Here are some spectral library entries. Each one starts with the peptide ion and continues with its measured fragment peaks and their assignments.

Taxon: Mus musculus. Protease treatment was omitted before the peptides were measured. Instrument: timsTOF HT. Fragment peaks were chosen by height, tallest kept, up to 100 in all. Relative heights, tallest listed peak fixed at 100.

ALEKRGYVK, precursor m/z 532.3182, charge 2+
269.052	13	?
375.741	29	y6++
426.186	38	?
436.299	45	?
437.760	7	?
441.268	25	?
441.817	27	?
443.250	16	?
445.272	27	?
459.765	22	?
466.269	16	y4
468.272	31	?
477.293	29	?
488.781	23	?
488.813	6	?
496.801	48	y8++
497.267	33	?
497.333	6	?
505.794	31	?
514.796	43	?
523.072	7	?
523.099	8	?
523.278	52	?
523.311	27	precursor-H2O++
523.806	100	precursor-NH3++
524.324	21	?
524.335	47	?
530.321	20	?
534.490	11	?
535.083	7	?
535.485	12	?
598.356	27	?
598.366	23	b5
604.371	11	?
607.149	19	?
622.365	24	y5
622.373	20	?
636.946	15	?
655.393	16	b6
691.375	10	?
705.370	26	?
705.383	30	?
733.387	33	?
733.397	50	?
733.411	8	?
735.399	7	?
750.458	9	y6
751.455	16	?
754.455	26	?
790.465	25	?
791.455	20	?
818.458	71	b7
837.458	13	?
846.477	19	?
846.509	10	?
847.516	19	?
856.474	10	?
861.499	6	y7-H2O
862.492	10	y7-NH3
864.068	9	?
875.491	19	?
879.503	49	y7
879.516	11	?
879.747	8	?
880.495	8	?
889.520	68	?
889.541	13	?
889.555	10	?
891.526	16	?
892.145	7	?
894.178	18	?
900.477	24	b8-NH3
917.505	28	?
917.517	70	b8
917.529	7	?
919.445	13	?
919.501	20	?
919.518	40	?
935.529	24	?
935.538	20	?
975.580	11	y8-NH3
1252.659	4	?
1634.060	6	?
Est. probability: 0.99

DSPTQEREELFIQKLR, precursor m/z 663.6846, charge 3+
329.540	5	?
402.760	6	y6++
413.171	5	?
416.293	10	y3
421.173	5	?
421.700	5	?
435.696	5	?
478.243	5	?
478.758	5	?
479.207	5	?
483.241	7	?
486.653	10	?
520.221	5	?
529.073	5	?
541.118	5	?
544.354	16	y4
558.830	7	?
564.274	6	?
567.000	5	?
568.581	6	?
581.663	5	?
588.638	5	?
590.667	11	?
590.993	7	?
593.273	5	b10++
593.285	5	?
593.297	6	?
596.333	100	y14+++
599.577	5	?
603.576	7	?
607.630	5	?
609.537	5	?
609.800	5	?
616.969	5	?
618.115	6	?
618.868	6	?
619.040	6	?
619.194	6	?
620.969	5	?
621.075	7	?
625.342	18	y15+++
625.365	8	?
626.355	6	?
629.758	7	?
630.025	5	?
630.897	6	?
630.983	6	?
631.657	5	?
631.746	6	?
637.309	8	?
639.359	6	?
642.464	8	?
644.367	6	?
644.803	5	?
645.333	7	?
649.128	5	?
649.746	7	?
653.312	5	?
657.307	5	?
657.441	28	y5
657.685	20	precursor-H2O+++
658.350	21	?
659.055	5	?
661.893	8	?
665.667	7	?
665.723	5	?
666.161	5	?
669.365	6	?
671.139	5	?
672.522	7	?
677.868	5	?
685.376	6	?
701.399	5	?
729.220	5	?
730.859	5	?
741.089	7	?
742.635	5	?
748.010	7	?
751.220	6	?
771.631	5	?
775.464	5	?
794.948	12	y12++
795.450	17	y12++ 13C
797.020	7	?
802.409	12	?
804.438	5	?
804.510	13	y6
828.955	5	?
845.467	28	y13++
850.462	6	?
852.071	8	?
871.980	5	?
885.489	5	y14-NH3++
893.997	43	y14++
894.977	7	?
895.027	5	?
898.771	5	?
946.394	5	?
1072.441	5	b9
1073.464	8	?
Est. probability: 0.99

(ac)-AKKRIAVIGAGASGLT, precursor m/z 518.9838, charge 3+
359.191	2	y4-H2O
391.275	2	?
405.271	3	b7++
416.593	10	?
416.939	1	?
419.789	1	?
422.596	3	?
422.925	1	?
429.595	1	?
435.106	1	?
435.597	1	?
435.935	3	?
441.597	1	?
455.309	1	?
461.815	6	b8++
469.299	2	?
470.639	1	?
473.297	1	?
490.322	2	b9++
490.331	1	?
500.981	1	?
507.311	2	?
511.846	1	?
512.346	2	?
512.811	1	?
512.980	45	precursor-H2O+++
513.300	1	precursor-NH3+++
513.667	3	?
514.259	2	?
525.843	4	b10++
525.855	1	?
526.860	1	?
533.345	2	?
553.842	1	?
554.341	1	?
554.355	18	b11++
554.872	1	?
554.889	2	?
560.852	2	?
568.347	1	?
575.877	4	?
577.354	1	?
580.870	1	b12-H2O++
584.345	1	y13-H2O++
589.875	19	b12++
590.388	2	?
596.361	2	?
596.845	1	?
596.871	1	?
597.866	1	?
612.864	1	?
615.308	5	y8-H2O
619.027	1	?
619.388	2	?
619.901	1	?
624.385	11	b13-H2O++
633.389	15	b13++
633.872	1	?
634.889	1	?
639.403	1	?
639.892	1	?
640.422	1	?
646.890	1	?
647.901	3	?
648.906	3	?
652.894	33	b14-H2O++
653.410	5	?
661.870	2	?
661.900	100	b14++
662.385	1	?
662.854	1	?
662.887	1	?
662.926	2	?
663.422	2	?
667.418	2	?
695.924	1	?
696.445	1	?
704.433	2	?
704.448	12	?
704.468	1	?
704.945	15	?
709.425	1	b15-H2O++
709.942	1	?
710.462	1	b6
718.422	2	?
718.441	58	b15++
718.965	3	?
727.432	2	?
727.451	2	?
809.539	2	b7
810.531	2	?
922.610	1	b8
922.634	2	?
979.642	1	b9
1323.785	1	?
Est. probability: 0.98